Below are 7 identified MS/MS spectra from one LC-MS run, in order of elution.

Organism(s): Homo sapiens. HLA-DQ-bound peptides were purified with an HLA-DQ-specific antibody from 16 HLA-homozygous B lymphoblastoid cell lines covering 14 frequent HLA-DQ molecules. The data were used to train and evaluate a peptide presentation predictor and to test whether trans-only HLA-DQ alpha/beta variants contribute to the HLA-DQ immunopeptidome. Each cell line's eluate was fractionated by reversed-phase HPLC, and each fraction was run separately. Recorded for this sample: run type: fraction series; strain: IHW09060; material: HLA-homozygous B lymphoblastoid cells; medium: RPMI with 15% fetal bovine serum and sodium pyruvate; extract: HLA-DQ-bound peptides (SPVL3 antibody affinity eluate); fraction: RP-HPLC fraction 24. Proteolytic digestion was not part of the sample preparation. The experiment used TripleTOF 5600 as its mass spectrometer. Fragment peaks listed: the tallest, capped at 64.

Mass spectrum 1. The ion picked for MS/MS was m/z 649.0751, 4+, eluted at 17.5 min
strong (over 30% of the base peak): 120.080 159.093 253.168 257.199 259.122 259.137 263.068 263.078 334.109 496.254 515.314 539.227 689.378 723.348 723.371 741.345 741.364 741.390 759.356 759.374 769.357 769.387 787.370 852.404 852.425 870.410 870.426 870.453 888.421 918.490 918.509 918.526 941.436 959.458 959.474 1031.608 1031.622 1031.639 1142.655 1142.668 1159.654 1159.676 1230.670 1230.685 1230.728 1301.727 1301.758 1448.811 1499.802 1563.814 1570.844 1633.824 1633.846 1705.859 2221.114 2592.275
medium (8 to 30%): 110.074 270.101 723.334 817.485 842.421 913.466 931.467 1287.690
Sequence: EDLRSWTAADM[+15.9949]AAQITKRKWEA (near certain)
Precursor error: -1.6 ppm; Order not fixed by the main ion series: E1-W6, R18-A22
Ion assignments: 689.38 [y5] | 817.49 [y6] | 918.51 [y7] | 1031.61 [y8] | 1159.65 [y9] | 1230.69 [y10] | 1301.73 [y11] | 1448.81 [y12] | 1563.81 [y13] | 1705.86 [y15] | 787.37 [b6] | 888.42 [b7] | 959.46 [b8] | 1142.66 [y9-NH3] | 1499.80 [y13-CH4SO] | 1570.84 [y14-CH4SO] | 496.25 [b4-H2O] | 769.36 [b6-H2O] | 870.41 [b7-H2O] | 941.44 [b8-H2O] | 759.37 [a6] | 931.47 [a8] | 334.11 [int ADM[+15.9949]] | 159.09 [imm W]

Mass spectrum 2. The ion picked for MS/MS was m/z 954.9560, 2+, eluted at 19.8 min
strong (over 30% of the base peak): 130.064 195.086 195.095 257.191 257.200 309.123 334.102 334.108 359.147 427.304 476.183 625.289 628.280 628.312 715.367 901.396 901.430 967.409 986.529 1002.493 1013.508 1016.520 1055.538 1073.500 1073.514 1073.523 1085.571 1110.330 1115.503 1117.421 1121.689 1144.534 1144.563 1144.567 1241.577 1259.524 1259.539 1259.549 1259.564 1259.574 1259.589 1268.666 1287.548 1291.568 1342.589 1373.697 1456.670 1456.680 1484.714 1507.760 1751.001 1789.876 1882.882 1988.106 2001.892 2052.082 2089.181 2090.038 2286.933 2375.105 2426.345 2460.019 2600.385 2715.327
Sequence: NEDLRSWTAADM[+15.9949]AAQIT (very likely)
Precursor error: +15.2 ppm; Order not fixed by the main ion series: N1-R5, M12-I16
Ion assignments: 628.31 [b5] | 715.37 [b6] | 901.43 [b7] | 1002.49 [b8] | 1073.50 [b9] | 1144.53 [b10] | 1259.56 [b11] | 1789.88 [b16] | 1373.70 [y13-CH4SO] | 1055.54 [b9-H2O] | 1241.58 [b11-H2O]

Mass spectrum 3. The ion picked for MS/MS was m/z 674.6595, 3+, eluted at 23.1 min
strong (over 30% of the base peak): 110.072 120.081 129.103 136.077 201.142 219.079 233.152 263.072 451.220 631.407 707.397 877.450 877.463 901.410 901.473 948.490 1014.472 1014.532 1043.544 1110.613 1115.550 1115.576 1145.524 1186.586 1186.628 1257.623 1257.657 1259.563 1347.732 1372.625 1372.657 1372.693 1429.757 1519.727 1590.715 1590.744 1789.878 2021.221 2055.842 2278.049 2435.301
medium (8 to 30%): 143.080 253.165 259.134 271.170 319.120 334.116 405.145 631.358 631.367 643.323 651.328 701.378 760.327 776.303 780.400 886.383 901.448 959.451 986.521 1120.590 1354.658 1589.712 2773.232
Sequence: LNEDLRSWTAADM[+15.9949]AAQIT (very likely)
Precursor error: +2.1 ppm; Order not fixed by the main ion series: L1-W8, A15-Q16, I17-T18
Ion assignments: 233.15 [y2] | 1014.47 [b8] | 1115.55 [b9] | 1186.59 [b10] | 1257.62 [b11] | 1372.66 [b12] | 1519.73 [b13] | 760.33 [b13++] | 1590.72 [b14] | 1789.88 [b16] | 1354.66 [b12-H2O] | 886.38 [b16-H2O++]

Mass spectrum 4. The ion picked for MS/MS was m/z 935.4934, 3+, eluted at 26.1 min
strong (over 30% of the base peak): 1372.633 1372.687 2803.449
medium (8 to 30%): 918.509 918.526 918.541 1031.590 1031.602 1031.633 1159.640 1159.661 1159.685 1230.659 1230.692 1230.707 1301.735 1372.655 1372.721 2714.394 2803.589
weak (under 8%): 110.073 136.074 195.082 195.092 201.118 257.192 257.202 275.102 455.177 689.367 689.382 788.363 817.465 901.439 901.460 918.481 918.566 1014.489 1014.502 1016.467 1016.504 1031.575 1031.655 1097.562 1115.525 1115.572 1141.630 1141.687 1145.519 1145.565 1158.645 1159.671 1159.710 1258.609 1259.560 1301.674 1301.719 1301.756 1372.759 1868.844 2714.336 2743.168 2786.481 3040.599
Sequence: LNEDLRSWTAADMAAQITKRKWEA (very likely)
Precursor error: +18.1 ppm; Order not fixed by the main ion series: L1-W8, T9-D12, R20-A24
Ion assignments: 689.37 [y5] | 817.47 [y6] | 918.51 [y7] | 1031.60 [y8] | 1159.66 [y9] | 1230.69 [y10] | 1301.74 [y11] | 1014.50 [b8] | 1372.66 [b12] | 1141.63 [y9-H2O] | 455.18 [b4-NH3]

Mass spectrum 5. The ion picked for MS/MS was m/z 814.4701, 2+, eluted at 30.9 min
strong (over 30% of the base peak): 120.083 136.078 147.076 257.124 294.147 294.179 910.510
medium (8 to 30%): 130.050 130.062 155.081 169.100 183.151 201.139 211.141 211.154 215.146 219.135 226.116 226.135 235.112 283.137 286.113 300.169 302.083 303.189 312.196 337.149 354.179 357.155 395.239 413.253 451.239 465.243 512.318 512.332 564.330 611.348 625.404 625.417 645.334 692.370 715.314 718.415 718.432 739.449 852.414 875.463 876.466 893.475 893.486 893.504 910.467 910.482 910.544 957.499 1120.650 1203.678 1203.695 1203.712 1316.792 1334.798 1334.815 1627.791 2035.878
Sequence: NGKLVINGNPITIFQ (near certain)
Precursor error: +10.0 ppm; Order not fixed by the main ion series: N1-K3, G8-N9, P10-I11
Ion assignments: 147.08 [y1] | 294.15 [y2] | 718.42 [y6] | 300.17 [b3] | 413.25 [b4] | 512.32 [b5] | 625.40 [b6] | 739.45 [b7] | 910.51 [b9] | 1120.65 [b11] | 611.35 [b12++] | 1334.80 [b13] | 130.05 [y1-NH3] | 283.14 [b3-NH3] | 395.24 [b4-H2O] | 893.49 [b9-NH3] | 1203.68 [b12-H2O] | 1316.79 [b13-H2O] | 286.11 [int NGN] | 294.18 [int PIT-H2O] | 312.20 [int PIT] | 120.08 [imm F]

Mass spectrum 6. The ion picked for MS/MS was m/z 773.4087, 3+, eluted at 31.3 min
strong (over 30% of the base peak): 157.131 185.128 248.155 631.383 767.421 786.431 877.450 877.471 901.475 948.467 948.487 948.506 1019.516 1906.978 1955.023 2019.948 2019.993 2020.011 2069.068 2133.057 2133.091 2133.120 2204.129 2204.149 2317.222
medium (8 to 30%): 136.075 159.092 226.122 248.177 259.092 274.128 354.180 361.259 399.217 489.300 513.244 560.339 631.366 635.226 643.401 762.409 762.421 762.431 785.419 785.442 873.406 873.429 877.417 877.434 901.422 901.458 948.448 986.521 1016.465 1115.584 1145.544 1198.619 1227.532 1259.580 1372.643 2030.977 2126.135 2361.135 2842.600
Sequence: IALNEDLRSWTAADMAAQITK (near certain)
Precursor error: +13.2 ppm; Order not fixed by the main ion series: I1-A2, L3-N4, E5-W10, Q18-I19, T20-K21
Ion assignments: 248.16 [y2] | 489.30 [y4] | 560.34 [y5] | 631.38 [y6] | 762.42 [y7] | 877.45 [y8] | 948.49 [y9] | 1019.52 [y10] | 1906.98 [y17] | 185.13 [b2] | 1198.62 [b10] | 157.13 [a2] | 767.42 [precursor-H2O+++] | 159.09 [imm W]

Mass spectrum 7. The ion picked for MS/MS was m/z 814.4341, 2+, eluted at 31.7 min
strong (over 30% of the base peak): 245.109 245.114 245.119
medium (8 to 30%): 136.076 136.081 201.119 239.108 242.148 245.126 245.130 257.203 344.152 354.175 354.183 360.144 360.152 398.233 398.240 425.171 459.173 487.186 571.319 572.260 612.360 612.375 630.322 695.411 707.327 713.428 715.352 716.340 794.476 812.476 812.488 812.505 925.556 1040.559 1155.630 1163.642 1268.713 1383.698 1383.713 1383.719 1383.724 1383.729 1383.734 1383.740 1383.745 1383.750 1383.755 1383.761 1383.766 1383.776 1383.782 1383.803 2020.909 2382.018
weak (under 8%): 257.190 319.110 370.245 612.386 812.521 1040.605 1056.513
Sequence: LKQLETVLDDLDPE (near certain)
Precursor error: +11.3 ppm; Order not fixed by the main ion series: L1-Q3, L4-E5, L8-D9, P13-E14
Ion assignments: 245.11 [y2] | 360.14 [y3] | 370.25 [b3] | 612.38 [b5] | 713.43 [b6] | 812.49 [b7] | 1040.61 [b9] | 1155.63 [b10] | 1268.71 [b11] | 1383.73 [b12] | 695.41 [b6-H2O] | 794.48 [b7-H2O] | 398.23 [b7-NH3++] | 344.15 [int LDD] | 459.17 [int DDLD]